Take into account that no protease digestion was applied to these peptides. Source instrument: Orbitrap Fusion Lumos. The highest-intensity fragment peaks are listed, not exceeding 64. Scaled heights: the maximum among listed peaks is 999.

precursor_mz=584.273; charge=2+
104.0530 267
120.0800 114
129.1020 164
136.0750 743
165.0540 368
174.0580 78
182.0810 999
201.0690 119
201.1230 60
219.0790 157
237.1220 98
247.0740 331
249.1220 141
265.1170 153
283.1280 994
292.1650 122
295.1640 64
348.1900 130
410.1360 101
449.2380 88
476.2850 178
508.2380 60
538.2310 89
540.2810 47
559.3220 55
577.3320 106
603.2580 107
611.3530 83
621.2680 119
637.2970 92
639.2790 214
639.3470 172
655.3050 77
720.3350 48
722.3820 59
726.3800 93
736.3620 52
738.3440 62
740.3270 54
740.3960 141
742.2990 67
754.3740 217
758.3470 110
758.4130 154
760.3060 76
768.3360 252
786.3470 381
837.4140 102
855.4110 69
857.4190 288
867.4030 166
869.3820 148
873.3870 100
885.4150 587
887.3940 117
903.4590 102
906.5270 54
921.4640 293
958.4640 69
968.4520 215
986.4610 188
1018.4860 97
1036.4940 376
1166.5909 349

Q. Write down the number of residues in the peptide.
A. The peptide is 9 residues long.

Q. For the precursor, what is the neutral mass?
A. By the relation M = (m/z − 1.00728) × 2, M is 1166.531 Da.

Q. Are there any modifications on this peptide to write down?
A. No reportable modification.

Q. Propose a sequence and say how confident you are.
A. MDYKTFVTY (prob. 0.99)

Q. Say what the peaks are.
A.
182.08	y1+ +Y
283.13	y2+ +T
758.41	y6+
921.46	y7+ +Y
1036.49	y8+ +D
247.07	b2+ +MD
410.14	b3+ +Y
538.23	b4+ +K
639.28	b5+ +T
786.35	b6+ +F
885.42	b7+ +V
986.46	b8+ +T
265.12	y2-H2O+
740.40	y6-H2O+
903.46	y7-H2O+
1018.49	y8-H2O+
621.27	b5-H2O+
768.34	b6-H2O+
867.40	b7-H2O+
968.45	b8-H2O+
219.08	a2+
758.35	a6+
857.42	a7+
958.46	a8+
201.12	int. VT
249.12	int. TF
292.17	int. YK
348.19	int. TFV
449.24	int. TFVT
476.29	int. KTFV
508.24	int. DYKT
540.28	int. YKTF
104.05	imm. M
120.08	imm. F
136.08	imm. Y

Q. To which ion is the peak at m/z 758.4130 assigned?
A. You are looking at y6+ at m/z 758.4130, which corresponds to the last 6 residues (KTFVTY), charge 1+.

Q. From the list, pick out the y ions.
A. y1, y2, y6, y7 and y8.

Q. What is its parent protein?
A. 26S proteasome non-ATPase regulatory subunit 6 (PSMD6, Q15008, Homo sapiens), residues 214 to 222.